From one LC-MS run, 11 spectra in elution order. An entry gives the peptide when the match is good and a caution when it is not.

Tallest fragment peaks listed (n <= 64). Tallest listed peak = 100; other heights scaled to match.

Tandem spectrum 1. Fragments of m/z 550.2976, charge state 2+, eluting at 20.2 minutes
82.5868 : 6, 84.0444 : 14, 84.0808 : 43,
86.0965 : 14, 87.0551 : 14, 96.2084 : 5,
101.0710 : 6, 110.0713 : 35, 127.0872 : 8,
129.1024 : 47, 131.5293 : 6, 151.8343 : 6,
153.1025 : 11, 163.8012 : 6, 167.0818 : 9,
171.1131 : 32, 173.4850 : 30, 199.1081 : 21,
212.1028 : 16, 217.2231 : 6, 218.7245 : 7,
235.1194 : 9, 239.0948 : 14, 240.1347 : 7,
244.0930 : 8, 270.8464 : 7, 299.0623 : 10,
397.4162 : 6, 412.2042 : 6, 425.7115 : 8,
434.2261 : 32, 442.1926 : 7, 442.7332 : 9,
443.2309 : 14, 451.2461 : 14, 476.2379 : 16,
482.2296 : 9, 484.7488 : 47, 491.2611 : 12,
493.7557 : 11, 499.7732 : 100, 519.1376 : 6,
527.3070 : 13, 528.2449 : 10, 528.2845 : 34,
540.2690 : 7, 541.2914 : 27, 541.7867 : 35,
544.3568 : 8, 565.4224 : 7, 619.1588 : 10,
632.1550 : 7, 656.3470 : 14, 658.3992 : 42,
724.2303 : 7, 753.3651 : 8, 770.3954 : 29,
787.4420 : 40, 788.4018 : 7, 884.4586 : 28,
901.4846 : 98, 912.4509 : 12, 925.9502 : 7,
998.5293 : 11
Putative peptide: TPNENRQKL (confidence 98%)
Molecular formula: C45H78N16O16 | Intensity explained: 59% | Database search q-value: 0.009 | Taxon: Homo sapiens | Residues whose order the peaks leave open: R6-K8
Peak identities: 84.0444 [Imm-E-H2O], 84.0808 [Imm-K-NH3], 86.0965 [Imm-L/I], 87.0551 [Imm-N], 101.0710 [Imm-Q], 171.1131 [a2], 199.1081 [b2], 212.1028 [internal-PN], 244.0930 [internal-NE], 442.1926 [b4], 442.7332 [y7-NH3²⁺], 451.2461 [y7²⁺], 476.2379 [b8-NH3²⁺], 484.7488 [b8²⁺], 491.2611 [y8-NH3²⁺], 499.7732 [y8²⁺], 527.3070 [internal-NRQK], 541.2914 [parent-H2O²⁺], 541.7867 [parent-NH3²⁺], 544.3568 [y4], 658.3992 [y5], 787.4420 [y6], 884.4586 [y7-NH3], 901.4846 [y7], 998.5293 [y8]

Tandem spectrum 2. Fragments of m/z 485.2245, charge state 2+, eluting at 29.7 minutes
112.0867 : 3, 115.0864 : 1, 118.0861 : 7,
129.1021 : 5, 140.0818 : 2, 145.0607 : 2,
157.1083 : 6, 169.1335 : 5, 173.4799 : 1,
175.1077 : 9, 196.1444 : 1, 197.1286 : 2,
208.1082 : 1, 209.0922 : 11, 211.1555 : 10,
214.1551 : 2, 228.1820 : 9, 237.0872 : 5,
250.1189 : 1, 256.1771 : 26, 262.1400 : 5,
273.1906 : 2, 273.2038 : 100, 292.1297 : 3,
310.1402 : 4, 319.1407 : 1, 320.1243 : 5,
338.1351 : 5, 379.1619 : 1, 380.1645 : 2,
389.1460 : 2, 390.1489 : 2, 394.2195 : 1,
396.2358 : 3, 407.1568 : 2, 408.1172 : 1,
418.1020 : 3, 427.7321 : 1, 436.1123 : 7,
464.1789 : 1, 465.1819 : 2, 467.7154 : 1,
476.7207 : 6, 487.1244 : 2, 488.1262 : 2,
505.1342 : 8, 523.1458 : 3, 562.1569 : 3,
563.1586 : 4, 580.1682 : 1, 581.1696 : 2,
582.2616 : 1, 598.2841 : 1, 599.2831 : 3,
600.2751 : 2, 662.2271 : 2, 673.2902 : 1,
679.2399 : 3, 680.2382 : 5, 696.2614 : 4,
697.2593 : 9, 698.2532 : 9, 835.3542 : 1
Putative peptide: unassigned

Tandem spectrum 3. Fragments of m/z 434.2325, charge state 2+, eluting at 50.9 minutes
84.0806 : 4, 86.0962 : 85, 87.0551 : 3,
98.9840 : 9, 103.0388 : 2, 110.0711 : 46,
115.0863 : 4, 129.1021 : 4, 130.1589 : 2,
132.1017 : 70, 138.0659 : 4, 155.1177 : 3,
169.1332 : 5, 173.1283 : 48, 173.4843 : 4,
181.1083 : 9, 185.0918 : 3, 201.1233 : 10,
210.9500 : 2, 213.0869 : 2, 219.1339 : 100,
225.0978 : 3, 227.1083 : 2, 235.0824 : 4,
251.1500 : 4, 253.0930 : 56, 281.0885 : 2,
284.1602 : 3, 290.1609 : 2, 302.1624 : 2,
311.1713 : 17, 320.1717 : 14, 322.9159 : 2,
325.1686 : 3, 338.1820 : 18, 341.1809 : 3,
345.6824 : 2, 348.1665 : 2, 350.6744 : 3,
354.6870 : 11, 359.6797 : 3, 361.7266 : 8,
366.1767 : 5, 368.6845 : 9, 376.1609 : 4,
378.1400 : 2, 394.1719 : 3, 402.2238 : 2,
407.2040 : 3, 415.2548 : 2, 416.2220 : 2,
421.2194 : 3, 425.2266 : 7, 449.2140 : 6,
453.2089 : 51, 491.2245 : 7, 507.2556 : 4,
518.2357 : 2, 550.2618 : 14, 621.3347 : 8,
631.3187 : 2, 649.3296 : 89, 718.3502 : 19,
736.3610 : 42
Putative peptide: SLHDPVSI (confidence 85%)
Molecular formula: C38H62N10O13 | Intensity explained: 84% | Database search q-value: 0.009 | Taxon: Homo sapiens | Residues whose order the peaks leave open: S1-L2
Peak identities: 86.0962 [Imm-L/I], 110.0711 [Imm-H], 132.1017 [y1], 173.1283 [a2], 185.0918 [internal-DP-CO], 201.1233 [b2], 213.0869 [internal-DP], 219.1339 [y2], 225.0978 [internal-HD-CO], 227.1083 [b4²⁺], 251.1500 [internal-LH], 253.0930 [internal-HD], 284.1602 [internal-PVS], 320.1717 [b3-H2O], 325.1686 [b6²⁺], 338.1820 [b3], 359.6797 [b7-H2O²⁺], 366.1767 [internal-LHD], 368.6845 [b7²⁺], 415.2548 [y4], 425.2266 [parent-H2O²⁺], 449.2140 [internal-HDPV], 453.2089 [b4], 550.2618 [b5], 621.3347 [a6], 631.3187 [b6-H2O], 649.3296 [b6], 718.3502 [b7-H2O], 736.3610 [b7]

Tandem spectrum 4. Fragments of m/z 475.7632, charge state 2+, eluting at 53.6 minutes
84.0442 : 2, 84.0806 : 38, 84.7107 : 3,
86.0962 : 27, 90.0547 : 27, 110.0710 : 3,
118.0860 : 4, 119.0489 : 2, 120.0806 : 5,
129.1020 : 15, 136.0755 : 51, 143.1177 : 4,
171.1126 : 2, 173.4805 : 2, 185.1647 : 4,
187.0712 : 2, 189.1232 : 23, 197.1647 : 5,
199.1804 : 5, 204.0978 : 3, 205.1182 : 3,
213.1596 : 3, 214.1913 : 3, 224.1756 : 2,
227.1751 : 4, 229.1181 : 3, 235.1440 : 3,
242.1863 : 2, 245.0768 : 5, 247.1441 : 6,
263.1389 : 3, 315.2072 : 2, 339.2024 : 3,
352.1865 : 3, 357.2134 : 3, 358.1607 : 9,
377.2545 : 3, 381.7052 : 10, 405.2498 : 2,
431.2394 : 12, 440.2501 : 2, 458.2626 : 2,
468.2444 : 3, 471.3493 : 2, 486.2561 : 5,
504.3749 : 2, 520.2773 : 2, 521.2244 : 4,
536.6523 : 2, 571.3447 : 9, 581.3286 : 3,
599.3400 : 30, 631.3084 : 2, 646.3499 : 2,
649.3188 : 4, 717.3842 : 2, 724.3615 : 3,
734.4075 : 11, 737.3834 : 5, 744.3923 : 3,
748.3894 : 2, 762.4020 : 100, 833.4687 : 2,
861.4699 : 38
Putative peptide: KLDEIYVA (confidence 95%)
Molecular formula: C44H71N9O14 | Intensity explained: 80% | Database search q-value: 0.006 | Taxon: Homo sapiens | Residues whose order the peaks leave open: K1-L2
Peak identities: 84.0442 [Imm-E-H2O], 84.0806 [Imm-K-NH3], 86.0962 [Imm-L/I], 90.0547 [y1], 136.0755 [Imm-Y], 171.1126 [y2-H2O], 189.1232 [y2], 214.1913 [a2], 224.1756 [b2-H2O], 229.1181 [internal-LD], 235.1440 [internal-YV-CO], 242.1863 [b2], 245.0768 [internal-DE], 263.1389 [internal-YV], 339.2024 [b3-H2O], 352.1865 [y3], 357.2134 [b3], 358.1607 [internal-LDE], 381.7052 [b6²⁺], 431.2394 [b7²⁺], 458.2626 [a4], 468.2444 [b4-H2O], 486.2561 [b4], 521.2244 [internal-DEIY], 571.3447 [a5], 581.3286 [b5-H2O], 599.3400 [b5], 734.4075 [a6], 744.3923 [b6-H2O], 762.4020 [b6], 861.4699 [b7]

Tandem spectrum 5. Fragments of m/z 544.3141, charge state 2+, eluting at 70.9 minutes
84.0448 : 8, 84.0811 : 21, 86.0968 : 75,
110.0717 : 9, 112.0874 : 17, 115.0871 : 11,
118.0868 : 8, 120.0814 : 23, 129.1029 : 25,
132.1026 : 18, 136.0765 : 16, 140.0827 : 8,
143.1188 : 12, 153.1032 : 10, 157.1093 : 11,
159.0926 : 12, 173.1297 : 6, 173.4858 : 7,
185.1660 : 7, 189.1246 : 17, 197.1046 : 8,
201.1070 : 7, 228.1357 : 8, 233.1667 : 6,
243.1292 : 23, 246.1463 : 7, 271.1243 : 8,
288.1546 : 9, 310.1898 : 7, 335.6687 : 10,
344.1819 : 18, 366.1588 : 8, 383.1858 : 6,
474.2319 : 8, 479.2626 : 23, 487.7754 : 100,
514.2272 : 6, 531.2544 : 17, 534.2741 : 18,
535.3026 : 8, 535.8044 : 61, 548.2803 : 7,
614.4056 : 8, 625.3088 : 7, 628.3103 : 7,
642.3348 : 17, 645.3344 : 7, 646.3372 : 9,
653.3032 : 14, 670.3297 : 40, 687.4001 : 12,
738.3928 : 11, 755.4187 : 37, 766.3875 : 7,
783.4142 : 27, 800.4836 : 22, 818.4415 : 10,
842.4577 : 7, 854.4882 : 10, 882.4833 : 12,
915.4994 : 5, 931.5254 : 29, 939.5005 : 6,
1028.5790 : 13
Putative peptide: RMWGRLVGL (confidence 99%)
Molecular formula: C49H82N16O10S | Intensity explained: 42% | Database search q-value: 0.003 | Taxon: Homo sapiens | Residues whose order the peaks leave open: L6-V7
Peak identities: 86.0968 [Imm-L/I], 112.0874 [Imm-R-NH3], 132.1026 [y1], 159.0926 [Imm-W], 189.1246 [y2], 271.1243 [b2-NH3], 288.1546 [b2], 335.6687 [b5-NH3²⁺], 344.1819 [b5²⁺], 474.2319 [b3], 514.2272 [b4-NH3], 531.2544 [b4], 535.8044 [parent-NH3²⁺], 614.4056 [y6], 670.3297 [b5-NH3], 783.4142 [b6-NH3], 800.4836 [y7], 882.4833 [b7-NH3], 931.5254 [y8], 939.5005 [b8-NH3]

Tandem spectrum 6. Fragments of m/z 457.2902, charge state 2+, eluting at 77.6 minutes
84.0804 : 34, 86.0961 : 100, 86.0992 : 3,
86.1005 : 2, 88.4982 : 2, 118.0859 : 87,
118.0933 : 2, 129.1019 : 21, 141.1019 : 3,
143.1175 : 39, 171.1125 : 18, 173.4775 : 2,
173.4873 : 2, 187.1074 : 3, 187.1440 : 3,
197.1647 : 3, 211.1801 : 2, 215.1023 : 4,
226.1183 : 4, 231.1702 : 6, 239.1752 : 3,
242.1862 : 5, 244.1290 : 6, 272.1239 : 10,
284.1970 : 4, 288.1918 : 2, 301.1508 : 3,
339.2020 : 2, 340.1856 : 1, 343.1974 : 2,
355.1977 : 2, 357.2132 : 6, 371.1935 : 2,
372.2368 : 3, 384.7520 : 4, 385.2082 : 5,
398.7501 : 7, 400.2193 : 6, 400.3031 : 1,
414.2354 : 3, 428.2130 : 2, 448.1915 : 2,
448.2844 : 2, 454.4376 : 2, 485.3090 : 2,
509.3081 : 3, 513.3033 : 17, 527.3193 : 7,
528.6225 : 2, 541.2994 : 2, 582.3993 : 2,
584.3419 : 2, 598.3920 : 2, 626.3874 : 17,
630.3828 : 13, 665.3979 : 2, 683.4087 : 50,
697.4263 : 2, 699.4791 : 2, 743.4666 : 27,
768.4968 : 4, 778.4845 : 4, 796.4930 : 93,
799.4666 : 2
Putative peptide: GLLKDVGLV (confidence 95%)
Molecular formula: C42H76N10O12 | Intensity explained: 84% | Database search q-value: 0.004 | Taxon: Homo sapiens | Residues whose order the peaks leave open: G1-L2, K4-D5
Peak identities: 84.0804 [Imm-K-NH3], 86.0961 [Imm-L/I], 118.0859 [y1], 143.1175 [a2], 171.1125 [b2], 187.1074 [internal-DV-CO], 215.1023 [internal-DV], 231.1702 [y2], 242.1862 [internal-LK], 244.1290 [internal-KD], 272.1239 [internal-DVG], 284.1970 [b3], 288.1918 [y3], 343.1974 [internal-KDV], 357.2132 [internal-LKD], 372.2368 [y7²⁺], 385.2082 [internal-DVGL], 398.7501 [b8²⁺], 400.2193 [internal-KDVG], 448.2844 [parent-H2O²⁺], 509.3081 [b5-H2O], 527.3193 [b5], 598.3920 [a6], 626.3874 [b6], 630.3828 [y6], 665.3979 [b7-H2O], 683.4087 [b7], 743.4666 [y7], 768.4968 [a8], 778.4845 [b8-H2O], 796.4930 [b8]

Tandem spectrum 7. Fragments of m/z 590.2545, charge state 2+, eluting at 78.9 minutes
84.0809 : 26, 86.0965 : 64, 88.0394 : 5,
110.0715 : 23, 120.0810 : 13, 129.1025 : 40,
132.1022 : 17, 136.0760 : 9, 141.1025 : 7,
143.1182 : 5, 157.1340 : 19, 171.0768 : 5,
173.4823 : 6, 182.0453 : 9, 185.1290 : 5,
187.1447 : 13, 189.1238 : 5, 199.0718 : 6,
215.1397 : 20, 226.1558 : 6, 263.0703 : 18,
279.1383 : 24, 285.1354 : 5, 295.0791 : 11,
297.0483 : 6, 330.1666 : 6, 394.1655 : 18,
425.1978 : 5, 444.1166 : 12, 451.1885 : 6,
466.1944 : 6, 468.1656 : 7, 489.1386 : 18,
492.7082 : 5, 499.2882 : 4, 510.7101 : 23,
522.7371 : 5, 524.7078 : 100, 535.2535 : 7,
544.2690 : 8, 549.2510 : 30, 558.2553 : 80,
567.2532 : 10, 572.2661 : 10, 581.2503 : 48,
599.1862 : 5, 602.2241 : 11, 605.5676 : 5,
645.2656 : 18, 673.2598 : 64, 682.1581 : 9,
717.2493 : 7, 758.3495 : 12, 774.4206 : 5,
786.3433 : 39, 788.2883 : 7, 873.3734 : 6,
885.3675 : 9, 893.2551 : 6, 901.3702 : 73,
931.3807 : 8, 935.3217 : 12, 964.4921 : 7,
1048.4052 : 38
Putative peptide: none found

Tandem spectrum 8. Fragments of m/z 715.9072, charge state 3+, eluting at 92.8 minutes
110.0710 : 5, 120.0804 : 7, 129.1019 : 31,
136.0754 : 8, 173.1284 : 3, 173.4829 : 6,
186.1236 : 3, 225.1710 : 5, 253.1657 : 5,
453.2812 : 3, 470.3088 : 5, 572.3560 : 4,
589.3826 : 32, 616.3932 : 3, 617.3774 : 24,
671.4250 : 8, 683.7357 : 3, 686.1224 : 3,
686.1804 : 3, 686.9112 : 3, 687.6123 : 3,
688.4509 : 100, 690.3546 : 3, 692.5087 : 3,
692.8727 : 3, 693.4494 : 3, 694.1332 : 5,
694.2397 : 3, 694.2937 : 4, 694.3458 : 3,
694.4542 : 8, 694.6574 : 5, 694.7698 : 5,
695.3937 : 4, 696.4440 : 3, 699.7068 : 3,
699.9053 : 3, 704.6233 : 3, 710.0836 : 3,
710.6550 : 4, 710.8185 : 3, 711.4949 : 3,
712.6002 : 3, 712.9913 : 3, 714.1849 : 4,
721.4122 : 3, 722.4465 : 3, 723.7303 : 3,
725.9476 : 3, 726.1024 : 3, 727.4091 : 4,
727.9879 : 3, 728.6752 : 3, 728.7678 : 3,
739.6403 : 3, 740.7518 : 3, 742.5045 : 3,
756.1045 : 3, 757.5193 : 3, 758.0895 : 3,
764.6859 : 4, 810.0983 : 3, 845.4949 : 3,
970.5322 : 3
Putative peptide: none found

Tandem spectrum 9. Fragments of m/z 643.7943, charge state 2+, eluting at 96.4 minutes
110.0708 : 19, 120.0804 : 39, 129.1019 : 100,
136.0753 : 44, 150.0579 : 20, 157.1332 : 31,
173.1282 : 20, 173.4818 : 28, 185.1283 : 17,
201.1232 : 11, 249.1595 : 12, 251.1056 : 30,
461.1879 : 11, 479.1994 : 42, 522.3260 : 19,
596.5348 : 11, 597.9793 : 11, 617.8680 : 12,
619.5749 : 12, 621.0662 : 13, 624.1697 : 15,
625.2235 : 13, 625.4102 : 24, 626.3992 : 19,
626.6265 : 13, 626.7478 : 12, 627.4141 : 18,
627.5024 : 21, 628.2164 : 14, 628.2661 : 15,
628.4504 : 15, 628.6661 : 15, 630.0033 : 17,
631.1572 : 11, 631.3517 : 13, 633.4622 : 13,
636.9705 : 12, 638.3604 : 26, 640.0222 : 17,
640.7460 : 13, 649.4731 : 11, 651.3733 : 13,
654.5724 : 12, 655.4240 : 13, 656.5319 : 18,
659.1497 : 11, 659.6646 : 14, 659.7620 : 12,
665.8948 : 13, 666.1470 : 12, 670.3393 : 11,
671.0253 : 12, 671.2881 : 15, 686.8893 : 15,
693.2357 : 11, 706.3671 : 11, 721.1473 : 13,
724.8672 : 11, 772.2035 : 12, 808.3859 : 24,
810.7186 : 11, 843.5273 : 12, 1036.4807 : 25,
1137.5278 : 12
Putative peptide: AIFESPYPMTM (confidence 85%)
Molecular formula: C59H87N11O17S2 | Intensity explained: 26% | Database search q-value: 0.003 | Taxon: Homo sapiens | Residues whose order the peaks leave open: A1-I2, F3-Y7, P8-M9
Peak identities: 120.0804 [Imm-F], 136.0753 [Imm-Y], 150.0579 [y1], 157.1332 [a2], 185.1283 [b2], 251.1056 [y2], 461.1879 [y4-H2O], 479.1994 [y4], 808.3859 [b7], 1036.4807 [b9], 1137.5278 [b10]

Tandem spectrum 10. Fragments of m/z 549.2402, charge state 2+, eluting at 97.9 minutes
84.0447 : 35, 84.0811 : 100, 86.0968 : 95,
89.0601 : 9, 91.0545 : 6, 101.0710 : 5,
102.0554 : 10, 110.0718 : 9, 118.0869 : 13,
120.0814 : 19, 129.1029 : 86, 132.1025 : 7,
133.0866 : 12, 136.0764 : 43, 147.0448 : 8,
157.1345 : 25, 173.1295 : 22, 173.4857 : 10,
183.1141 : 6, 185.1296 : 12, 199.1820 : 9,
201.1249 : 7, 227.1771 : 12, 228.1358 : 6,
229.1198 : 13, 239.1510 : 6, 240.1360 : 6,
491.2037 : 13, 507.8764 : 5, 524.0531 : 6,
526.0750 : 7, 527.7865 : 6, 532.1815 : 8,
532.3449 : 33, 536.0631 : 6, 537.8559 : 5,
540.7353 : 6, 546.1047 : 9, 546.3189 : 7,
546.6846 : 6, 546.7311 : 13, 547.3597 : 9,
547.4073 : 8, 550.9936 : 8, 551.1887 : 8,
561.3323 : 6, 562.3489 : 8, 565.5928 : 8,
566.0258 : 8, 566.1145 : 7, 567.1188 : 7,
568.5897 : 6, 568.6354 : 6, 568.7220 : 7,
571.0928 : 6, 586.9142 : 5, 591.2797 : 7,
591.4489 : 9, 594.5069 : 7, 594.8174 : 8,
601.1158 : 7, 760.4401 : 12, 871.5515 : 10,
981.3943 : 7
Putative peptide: no reliable match

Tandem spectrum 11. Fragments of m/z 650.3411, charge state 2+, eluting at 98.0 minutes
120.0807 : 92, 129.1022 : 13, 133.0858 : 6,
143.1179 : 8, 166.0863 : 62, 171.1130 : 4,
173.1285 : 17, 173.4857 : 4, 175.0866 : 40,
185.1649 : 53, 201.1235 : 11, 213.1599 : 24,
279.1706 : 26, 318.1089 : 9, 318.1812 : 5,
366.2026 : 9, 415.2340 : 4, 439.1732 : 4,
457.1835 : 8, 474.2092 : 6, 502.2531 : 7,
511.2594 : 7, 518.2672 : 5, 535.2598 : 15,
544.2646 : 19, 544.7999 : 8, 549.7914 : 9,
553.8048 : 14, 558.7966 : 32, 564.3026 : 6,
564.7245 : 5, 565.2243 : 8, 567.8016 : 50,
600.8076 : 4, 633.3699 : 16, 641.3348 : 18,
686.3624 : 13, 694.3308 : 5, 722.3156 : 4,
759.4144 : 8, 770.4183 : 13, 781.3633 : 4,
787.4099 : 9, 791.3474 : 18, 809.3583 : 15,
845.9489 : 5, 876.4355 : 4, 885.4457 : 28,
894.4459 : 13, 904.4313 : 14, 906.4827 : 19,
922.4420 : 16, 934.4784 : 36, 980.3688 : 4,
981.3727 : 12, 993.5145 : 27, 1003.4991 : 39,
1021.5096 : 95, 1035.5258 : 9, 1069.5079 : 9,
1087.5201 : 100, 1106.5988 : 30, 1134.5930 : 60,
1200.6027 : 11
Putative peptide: unassigned

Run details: The sample material stems from Homo sapiens. The study characterises the HLA class I immunopeptidome of an Ewing sarcoma cell line expressing HLA-A*02:01 to find presented epitopes of the tumour-associated antigen LOXHD1. Cells were analysed before and after interferon gamma exposure, and the eluted peptides were fractionated into pools before LC-MS. The peptides were analyzed without enzymatic digestion. The measurements used Orbitrap Fusion as the mass spectrometer and HCD for fragmentation.